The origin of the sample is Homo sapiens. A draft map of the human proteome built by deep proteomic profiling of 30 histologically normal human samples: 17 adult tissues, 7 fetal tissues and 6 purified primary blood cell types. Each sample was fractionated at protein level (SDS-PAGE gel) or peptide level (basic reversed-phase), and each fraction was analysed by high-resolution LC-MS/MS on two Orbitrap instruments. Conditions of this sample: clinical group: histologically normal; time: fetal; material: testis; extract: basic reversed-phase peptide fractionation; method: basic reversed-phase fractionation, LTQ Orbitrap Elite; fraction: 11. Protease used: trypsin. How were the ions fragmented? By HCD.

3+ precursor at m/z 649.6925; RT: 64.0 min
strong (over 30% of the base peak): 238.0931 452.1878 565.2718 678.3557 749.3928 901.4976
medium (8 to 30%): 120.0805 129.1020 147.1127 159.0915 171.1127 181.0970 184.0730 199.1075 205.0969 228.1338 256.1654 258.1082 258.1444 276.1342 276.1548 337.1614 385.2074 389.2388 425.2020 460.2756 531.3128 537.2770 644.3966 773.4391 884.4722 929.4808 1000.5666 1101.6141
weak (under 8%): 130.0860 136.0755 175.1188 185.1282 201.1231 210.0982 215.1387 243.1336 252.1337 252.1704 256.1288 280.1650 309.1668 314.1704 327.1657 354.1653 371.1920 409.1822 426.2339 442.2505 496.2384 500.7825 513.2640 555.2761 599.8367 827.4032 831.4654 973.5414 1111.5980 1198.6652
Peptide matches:
- [Carbamyl]-GHVDILAPTVQELAALEK | 99%
Modified residues: carbamylation on the N-terminus | Calculated monoisotopic mass: 1946.0473 Da | Precursor error: +4.3 ppm | Measured neutral mass: 1946.056 Da | Stretches of unproven order: G1-H2
Labelled peaks:
mz,ion
129.1020,y1-18
130.0860,y1-17
147.1127,y1
171.1127,PT-28 internal
181.0970,PT-18 internal
185.1282,LA internal
199.1075,PT internal
201.1231,TV internal
210.0982,a2
215.1387,EL-28 internal
228.1338,VQ internal
238.0931,b2
243.1336,EL internal
256.1654,LAA internal
258.1082,QE internal
258.1444,y2-18
276.1548,y2
309.1668,a3
314.1704,ELA internal
337.1614,b3
371.1920,QEL internal
385.2074,ELAA internal
389.2388,y3
426.2339,PTVQ internal
442.2505,y8-18^2+
452.1878,b4
460.2756,y4
500.7825,y9^2+
531.3128,y5
537.2770,a5
555.2761,PTVQE internal
565.2718,b5
599.8367,y11^2+
644.3966,y6
678.3557,b6
749.3928,b7
773.4391,y7
884.4722,y8-17
901.4976,y8
929.4808,b9-18
1000.5666,y9
1101.6141,y10
1198.6652,y11